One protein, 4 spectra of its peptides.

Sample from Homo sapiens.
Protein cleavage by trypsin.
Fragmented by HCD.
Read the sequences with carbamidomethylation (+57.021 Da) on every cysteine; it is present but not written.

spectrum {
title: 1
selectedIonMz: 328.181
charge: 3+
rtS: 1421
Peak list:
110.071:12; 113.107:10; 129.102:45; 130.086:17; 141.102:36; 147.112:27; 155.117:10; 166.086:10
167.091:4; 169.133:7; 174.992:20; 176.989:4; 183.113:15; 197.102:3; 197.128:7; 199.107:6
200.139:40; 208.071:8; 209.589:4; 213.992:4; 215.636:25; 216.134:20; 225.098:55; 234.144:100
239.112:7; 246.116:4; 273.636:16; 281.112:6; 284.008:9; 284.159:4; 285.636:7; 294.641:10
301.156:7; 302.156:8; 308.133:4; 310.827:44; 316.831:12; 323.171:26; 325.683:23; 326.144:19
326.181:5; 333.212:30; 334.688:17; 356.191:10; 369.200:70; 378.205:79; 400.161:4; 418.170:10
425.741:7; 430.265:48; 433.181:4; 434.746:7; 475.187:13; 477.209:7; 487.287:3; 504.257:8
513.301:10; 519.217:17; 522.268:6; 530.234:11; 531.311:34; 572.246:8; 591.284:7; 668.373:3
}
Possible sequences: {"NLSHTPVSK": "confident, 99%"}
Annotated peaks: 147.112: y1 | 234.144: y2 | 333.212: y3 | 430.265: y4 | 215.636: y4²⁺ | 531.311: y5 | 668.373: y6 | 334.688: y6²⁺ | 378.205: y7²⁺ | 434.746: y8²⁺ | 129.102: y1-H2O | 130.086: y1-NH3 | 216.134: y2-H2O | 513.301: y5-H2O | 325.683: y6-H2O²⁺ | 369.200: y7-H2O²⁺ | 425.741: y8-H2O²⁺ | 200.139: a2 | 169.133: int(PV-CO) | 197.102: int(SH-CO) | 197.128: int(PV) | 199.107: int(TP) | 225.098: int(SH) | 239.112: int(HT) | 284.159: int(PVS) | 308.133: int(SHT-H2O) | 326.144: int(SHT) | 110.071: imm H

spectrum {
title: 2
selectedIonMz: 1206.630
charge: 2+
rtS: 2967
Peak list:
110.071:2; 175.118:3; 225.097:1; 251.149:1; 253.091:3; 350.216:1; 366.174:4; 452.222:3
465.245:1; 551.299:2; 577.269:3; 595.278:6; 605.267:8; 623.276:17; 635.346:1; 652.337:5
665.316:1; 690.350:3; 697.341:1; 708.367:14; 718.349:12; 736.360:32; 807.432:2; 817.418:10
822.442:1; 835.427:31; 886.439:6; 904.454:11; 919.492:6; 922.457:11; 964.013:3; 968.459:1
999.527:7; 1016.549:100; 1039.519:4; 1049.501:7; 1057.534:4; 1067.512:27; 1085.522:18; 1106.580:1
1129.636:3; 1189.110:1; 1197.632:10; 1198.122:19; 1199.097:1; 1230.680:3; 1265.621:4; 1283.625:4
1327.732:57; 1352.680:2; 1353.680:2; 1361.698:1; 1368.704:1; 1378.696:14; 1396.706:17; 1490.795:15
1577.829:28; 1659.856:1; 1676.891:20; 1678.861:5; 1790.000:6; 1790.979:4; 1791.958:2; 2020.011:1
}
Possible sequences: {"EAGIDHLVSYPTIPPGITVYNR": "confident, 99%"}
Annotated peaks: 175.118: y1 | 452.222: y3 | 551.299: y4 | 652.337: y5 | 822.442: y7 | 919.492: y8 | 1016.549: y9 | 1129.636: y10 | 1230.680: y11 | 1327.732: y12 | 1490.795: y13 | 1577.829: y14 | 1676.891: y15 | 1790.000: y16 | 964.013: y17²⁺ | 1106.580: y20²⁺ | 623.276: b6 | 736.360: b7 | 835.427: b8 | 922.457: b9 | 1085.522: b10 | 1283.625: b12 | 1396.706: b13 | 999.527: y9-NH3 | 1659.856: y15-NH3 | 605.267: b6-H2O | 718.349: b7-H2O | 817.418: b8-H2O | 904.454: b9-H2O | 1067.512: b10-H2O | 1265.621: b12-H2O | 1378.696: b13-H2O | 595.278: a6 | 708.367: a7 | 807.432: a8 | 1057.534: a10 | 1368.704: a13 | 1197.632: p-H2O²⁺ | 1198.122: p-NH3²⁺ | 225.097: int(DH-CO) | 251.149: int(HL) | 253.091: int(DH) | 350.216: int(HLV) | 366.174: int(IDH) | 465.245: int(DHLV) | 110.071: imm H

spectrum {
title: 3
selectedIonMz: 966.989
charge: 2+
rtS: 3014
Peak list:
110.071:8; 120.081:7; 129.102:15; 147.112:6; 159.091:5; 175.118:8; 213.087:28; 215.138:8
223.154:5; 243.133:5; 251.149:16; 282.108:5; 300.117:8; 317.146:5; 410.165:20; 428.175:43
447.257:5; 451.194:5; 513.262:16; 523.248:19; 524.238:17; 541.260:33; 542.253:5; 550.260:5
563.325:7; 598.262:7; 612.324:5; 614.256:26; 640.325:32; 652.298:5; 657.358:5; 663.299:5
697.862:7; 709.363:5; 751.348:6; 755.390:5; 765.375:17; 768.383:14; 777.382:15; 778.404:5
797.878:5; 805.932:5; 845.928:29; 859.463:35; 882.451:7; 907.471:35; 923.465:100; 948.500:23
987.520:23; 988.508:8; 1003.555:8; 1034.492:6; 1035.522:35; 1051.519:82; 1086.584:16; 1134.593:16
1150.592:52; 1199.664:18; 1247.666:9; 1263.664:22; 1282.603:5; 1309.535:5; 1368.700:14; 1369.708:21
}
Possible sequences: {"ELPDSQLVQPLVYM[+15.9949]ER": "confident, 99%"}
Annotated peaks: 175.118: y1 | 451.194: y3 | 614.256: y4 | 923.465: y7 | 1051.519: y8 | 1150.592: y9 | 1263.664: y10 | 845.928: y14²⁺ | 243.133: b2 | 542.253: b5 | 882.451: b8 | 550.260: y4-CH4SO | 859.463: y7-CH4SO | 987.520: y8-CH4SO | 1034.492: y8-NH3 | 1086.584: y9-CH4SO | 524.238: b5-H2O | 652.298: b6-H2O | 765.375: b7-H2O | 215.138: a2 | 282.108: int(PDS-H2O) | 300.117: int(PDS) | 428.175: int(PDSQ) | 541.260: int(PDSQL) | 640.325: int(PDSQLV)

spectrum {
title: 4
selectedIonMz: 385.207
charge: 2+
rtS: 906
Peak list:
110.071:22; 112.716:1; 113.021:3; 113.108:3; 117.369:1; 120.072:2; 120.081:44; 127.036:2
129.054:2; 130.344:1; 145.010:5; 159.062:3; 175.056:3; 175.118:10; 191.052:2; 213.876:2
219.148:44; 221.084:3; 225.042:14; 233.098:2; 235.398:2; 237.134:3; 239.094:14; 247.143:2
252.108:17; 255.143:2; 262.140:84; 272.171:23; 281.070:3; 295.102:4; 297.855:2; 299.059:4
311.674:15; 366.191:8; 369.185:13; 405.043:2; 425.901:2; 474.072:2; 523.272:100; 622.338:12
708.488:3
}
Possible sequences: {"FVHNPR": "fairly confident, 85%"}
Annotated peaks: 175.118: y1 | 272.171: y2 | 523.272: y4 | 262.140: y4²⁺ | 622.338: y5 | 311.674: y5²⁺ | 247.143: b2 | 255.143: y2-NH3 | 369.185: y3-NH3 | 366.191: b3-H2O | 219.148: a2 | 237.134: int(VH) | 252.108: int(HN) | 110.071: imm H | 120.081: imm F

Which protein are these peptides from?
Carbohydrate sulfotransferase 10 (CHST10, O43529).

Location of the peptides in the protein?
ELPDSQLVQPLVYMER (69-84), NLSHTPVSK (99-107), FVHNPR (203-208), EAGIDHLVSYPTIPPGITVYNR (296-317).

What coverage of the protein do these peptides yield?
53 of its 356 residues (15%).